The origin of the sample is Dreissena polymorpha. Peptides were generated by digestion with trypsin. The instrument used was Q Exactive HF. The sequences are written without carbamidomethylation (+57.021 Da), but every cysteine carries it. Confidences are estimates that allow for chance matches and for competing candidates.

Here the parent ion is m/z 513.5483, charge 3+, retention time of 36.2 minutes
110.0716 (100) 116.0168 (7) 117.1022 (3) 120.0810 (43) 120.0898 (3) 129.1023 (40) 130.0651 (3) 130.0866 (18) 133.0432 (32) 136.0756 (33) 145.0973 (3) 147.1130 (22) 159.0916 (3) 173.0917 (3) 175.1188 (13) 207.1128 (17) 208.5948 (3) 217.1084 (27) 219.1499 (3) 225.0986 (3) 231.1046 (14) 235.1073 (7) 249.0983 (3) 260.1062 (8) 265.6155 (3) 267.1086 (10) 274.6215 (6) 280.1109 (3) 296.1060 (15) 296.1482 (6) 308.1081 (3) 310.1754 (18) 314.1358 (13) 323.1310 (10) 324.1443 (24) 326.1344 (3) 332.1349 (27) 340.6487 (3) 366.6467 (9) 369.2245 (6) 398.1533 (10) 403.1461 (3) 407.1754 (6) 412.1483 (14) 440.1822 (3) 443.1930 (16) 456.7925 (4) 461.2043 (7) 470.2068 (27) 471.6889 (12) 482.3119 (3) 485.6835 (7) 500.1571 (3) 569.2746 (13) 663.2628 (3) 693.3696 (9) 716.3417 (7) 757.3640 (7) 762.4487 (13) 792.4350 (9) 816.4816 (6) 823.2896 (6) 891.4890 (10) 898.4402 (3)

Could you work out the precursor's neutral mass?
It comes to 1537.623 Da, via (m/z − 1.00728) × 3.

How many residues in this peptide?
A total of 11 residues.

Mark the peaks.
110.0716 → H immonium
120.0810 → F immonium
129.1023 → y1-H2O
130.0866 → y1-NH3
133.0432 → C(cam) immonium
136.0756 → Y immonium
147.1130 → y1
159.0916 → W immonium
225.0986 → int(HS)
231.1046 → b3^2
260.1062 → int(VC)
265.6155 → b4-H2O^2
274.6215 → b4^2
280.1109 → int(CF-CO)
296.1482 → a2
308.1081 → int(CF)
310.1754 → y2
323.1310 → b5-H2O^2
324.1443 → b2
332.1349 → b5^2
403.1461 → b6-H2O^2
407.1754 → int(CFV)
412.1483 → b6^2
443.1930 → b3-H2O
461.2043 → b3
470.2068 → y3
485.6835 → b7^2
500.1571 → int(HSDC)
569.2746 → y4
663.2628 → b5
716.3417 → y5
823.2896 → b6

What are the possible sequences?
1. HWHSDCFVCYK (near certain)

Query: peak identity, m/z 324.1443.
m/z 324.1443 represents b2, namely the first 2 residues (HW), charge 1+.

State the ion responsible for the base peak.
That peak, m/z 110.0716, is H immonium: the immonium ion of histidine.